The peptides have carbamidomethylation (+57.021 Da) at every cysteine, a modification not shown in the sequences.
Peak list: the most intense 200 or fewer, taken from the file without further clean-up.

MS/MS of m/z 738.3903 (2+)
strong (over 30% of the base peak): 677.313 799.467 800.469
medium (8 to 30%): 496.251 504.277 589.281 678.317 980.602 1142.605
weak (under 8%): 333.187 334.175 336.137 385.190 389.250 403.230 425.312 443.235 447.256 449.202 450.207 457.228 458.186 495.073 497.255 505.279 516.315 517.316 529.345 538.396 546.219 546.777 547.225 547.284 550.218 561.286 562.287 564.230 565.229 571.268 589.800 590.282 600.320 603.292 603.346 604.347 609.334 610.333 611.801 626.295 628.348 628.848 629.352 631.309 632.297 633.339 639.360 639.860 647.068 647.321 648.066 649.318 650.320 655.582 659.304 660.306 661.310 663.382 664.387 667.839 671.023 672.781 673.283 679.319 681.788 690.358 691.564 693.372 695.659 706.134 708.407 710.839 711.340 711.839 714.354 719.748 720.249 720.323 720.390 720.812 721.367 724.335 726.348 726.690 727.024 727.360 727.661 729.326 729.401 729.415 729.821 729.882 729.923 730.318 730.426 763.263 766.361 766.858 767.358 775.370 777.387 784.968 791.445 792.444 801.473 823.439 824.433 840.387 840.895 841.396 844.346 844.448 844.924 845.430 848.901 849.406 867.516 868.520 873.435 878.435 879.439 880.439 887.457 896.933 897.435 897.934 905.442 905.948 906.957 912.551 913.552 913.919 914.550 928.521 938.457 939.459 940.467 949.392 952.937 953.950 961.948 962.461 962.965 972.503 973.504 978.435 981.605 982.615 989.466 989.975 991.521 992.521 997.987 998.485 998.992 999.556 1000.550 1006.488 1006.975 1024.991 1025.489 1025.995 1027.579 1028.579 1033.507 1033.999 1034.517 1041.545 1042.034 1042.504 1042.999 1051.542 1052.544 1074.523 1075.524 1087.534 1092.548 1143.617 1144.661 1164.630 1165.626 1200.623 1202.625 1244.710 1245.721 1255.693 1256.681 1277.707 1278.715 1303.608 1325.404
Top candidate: GYLDDIPVVDITR - 99%
Mods: none; Chemical formula: C66H106N16O22; Precursor mass error: -0.5 ppm; Backbone bonds with an ion: 9 of 12
Ions assigned: 799.467 = y7 | 677.313 = b6 | 800.469 = y7 M+1 | 678.317 = b6 M+1 | 1142.605 = y10 | 504.277 = y4 | 801.473 = y7 M+2 | 972.503 = b9 | 912.551 = y8 | 659.304 = b6-H2O | 628.348 = y11²⁺ | 1143.617 = y10 M+1 | 1027.579 = y9 | 913.552 = y8 M+1 | 973.504 = b9 M+1 | 628.848 = y11²⁺ M+1 | 564.230 = b5 | 679.319 = b6 M+2 | 546.219 = b5-H2O | 1028.579 = y9 M+1 | 449.202 = b4 | 649.318 = a6 | 505.279 = y4 M+1 | 603.346 = y5 | 873.435 = b8 | 660.306 = b6-H2O M+1 | 334.175 = b3 | 729.882 = p-NH3²⁺ | 914.550 = y8 M+2 | 389.250 = y3 | 650.320 = a6 M+1 | 1255.693 = y11 | 1087.534 = b10 | 547.225 = b5-H2O M+1 | 604.347 = y5 M+1 | 661.310 = b6-H2O M+2 | 565.229 = b5 M+1 | 629.352 = y11²⁺ M+2 | 1200.623 = b11 | 457.228 = int(LDDI) | 450.207 = b4 M+1

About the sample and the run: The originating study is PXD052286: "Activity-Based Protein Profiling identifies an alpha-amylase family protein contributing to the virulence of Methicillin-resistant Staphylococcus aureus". The biological source of the sample is Staphylococcus aureus. Experimental condition: strain: USA300 JE2; material: cells; medium: tryptic soy agar with 100 mM MgCl2; time: 24 h growth; extract: streptavidin enrichment of probe-labelled proteins. Protein cleavage by trypsin. Spectra were acquired by CID fragmentation; the instrument was LTQ Orbitrap.